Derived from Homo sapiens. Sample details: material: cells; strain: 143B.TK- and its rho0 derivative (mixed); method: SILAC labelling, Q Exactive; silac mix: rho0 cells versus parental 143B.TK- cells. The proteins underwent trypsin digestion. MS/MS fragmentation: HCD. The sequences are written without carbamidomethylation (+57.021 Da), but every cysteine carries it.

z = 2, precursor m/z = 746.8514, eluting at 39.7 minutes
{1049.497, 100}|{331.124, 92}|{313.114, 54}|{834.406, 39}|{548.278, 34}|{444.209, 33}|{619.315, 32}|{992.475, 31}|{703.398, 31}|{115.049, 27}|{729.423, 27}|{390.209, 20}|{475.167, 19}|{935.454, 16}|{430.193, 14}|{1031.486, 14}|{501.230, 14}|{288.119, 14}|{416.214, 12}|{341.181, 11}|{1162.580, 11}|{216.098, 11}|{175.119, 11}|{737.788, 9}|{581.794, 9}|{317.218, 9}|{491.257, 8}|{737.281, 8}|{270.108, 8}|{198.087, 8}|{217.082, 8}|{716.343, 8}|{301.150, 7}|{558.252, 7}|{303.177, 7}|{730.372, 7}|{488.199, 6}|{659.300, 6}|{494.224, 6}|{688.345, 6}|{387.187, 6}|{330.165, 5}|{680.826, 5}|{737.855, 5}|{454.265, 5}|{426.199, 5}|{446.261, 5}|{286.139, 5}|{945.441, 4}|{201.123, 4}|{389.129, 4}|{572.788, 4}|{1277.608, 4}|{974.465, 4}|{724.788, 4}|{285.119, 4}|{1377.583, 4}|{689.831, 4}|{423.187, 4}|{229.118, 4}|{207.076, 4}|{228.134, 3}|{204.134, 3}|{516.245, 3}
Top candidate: [+43.0058]-ATDLGGTSQAGTSQR (confidence 0.99)
Modified residues: carbamylation on the N-terminus
Chemical formula: C57H97N21O26
Calculated mass: 1491.6914 Da
Precursor mass error: -2.1 ppm
From protein: Zinc finger CCCH-type antiviral protein 1 (ZC3HAV1, Q7Z2W4)
Location: 315-329
Species: Homo sapiens
Observed mass: 1491.688 Da
Order not shown by the fragments: S8-Q9
Fragment assignments: y11 = 1049.50 | b3 = 331.12 | b3-H2O = 313.11 | y8 = 834.41 | y5 = 548.28 | b4 = 444.21 | y6 = 619.32 | y10 = 992.48 | b1 = 115.05 | y3 = 390.21 | y9 = 935.45 | y11-H2O = 1031.49 | b5 = 501.23 | a4 = 416.21 | y12 = 1162.58 | b2 = 216.10 | y1 = 175.12 | y12++ = 581.79 | y4 = 491.26 | b2-H2O = 198.09 | TD internal = 217.08 | b6 = 558.25 | y2 = 303.18 | b7 = 659.30 | TDLG internal = 387.19 | TDL internal = 330.17 | y14-H2O++ = 680.83 | b4-H2O = 426.20 | DLG internal = 286.14 | DL-CO internal = 201.12 | y12-H2O++ = 572.79 | y13 = 1277.61 | y10-H2O = 974.47 | y14++ = 689.83 | DL internal = 229.12 | LGG internal = 228.13 | y11-H2O++ = 516.25